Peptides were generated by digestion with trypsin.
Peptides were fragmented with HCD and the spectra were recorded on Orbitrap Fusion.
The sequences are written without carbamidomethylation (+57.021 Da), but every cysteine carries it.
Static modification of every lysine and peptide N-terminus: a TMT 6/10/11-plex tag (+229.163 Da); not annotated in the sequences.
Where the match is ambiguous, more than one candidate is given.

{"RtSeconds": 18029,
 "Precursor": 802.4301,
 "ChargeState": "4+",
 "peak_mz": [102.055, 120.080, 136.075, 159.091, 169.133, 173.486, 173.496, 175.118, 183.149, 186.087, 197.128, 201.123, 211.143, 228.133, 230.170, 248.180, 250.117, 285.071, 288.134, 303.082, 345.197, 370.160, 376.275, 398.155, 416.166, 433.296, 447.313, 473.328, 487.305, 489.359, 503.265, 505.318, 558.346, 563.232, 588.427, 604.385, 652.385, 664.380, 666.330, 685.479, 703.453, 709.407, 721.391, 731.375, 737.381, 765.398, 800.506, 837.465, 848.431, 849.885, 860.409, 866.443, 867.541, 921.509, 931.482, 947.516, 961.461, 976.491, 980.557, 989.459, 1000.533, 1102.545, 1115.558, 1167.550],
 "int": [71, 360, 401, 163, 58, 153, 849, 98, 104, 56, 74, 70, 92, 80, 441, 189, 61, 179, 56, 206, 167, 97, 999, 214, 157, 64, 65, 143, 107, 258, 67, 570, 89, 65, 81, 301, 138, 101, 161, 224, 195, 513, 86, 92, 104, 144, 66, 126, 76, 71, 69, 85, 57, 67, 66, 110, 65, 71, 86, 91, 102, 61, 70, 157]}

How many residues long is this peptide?
The peptide has 25 residues.

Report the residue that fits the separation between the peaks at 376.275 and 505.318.
Difference 129.043, in line with glutamate (E) (residue mass 129.043).

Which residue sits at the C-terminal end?
It is lysine (K).

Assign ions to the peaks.
376.275: y1+ +K
505.318: y2+ +E
604.385: y3+ +V
703.453: y4+ +V
980.557: y6+ +NY
345.197: b1+ +N[+0.9840]
503.265: b3+ +SA
666.330: b4+ +Y
765.398: b5+ +V
866.443: b6+ +T
1167.550: b8+ +WD
487.305: y2-H2O+
848.431: b6-H2O+
102.055: E immonium
136.075: Y immonium
159.091: W immonium
230.170: whole tag

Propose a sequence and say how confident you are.
N[+0.9840]SAYVTWDPPIIDGGSPIINYVVEK, probability 99%

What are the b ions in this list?
b1, b3, b4, b5, b6 and b8.

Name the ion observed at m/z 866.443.
The peak at m/z 866.443 is the ion b6+, which here means the first 6 residues (NSAYVT), charge 1+.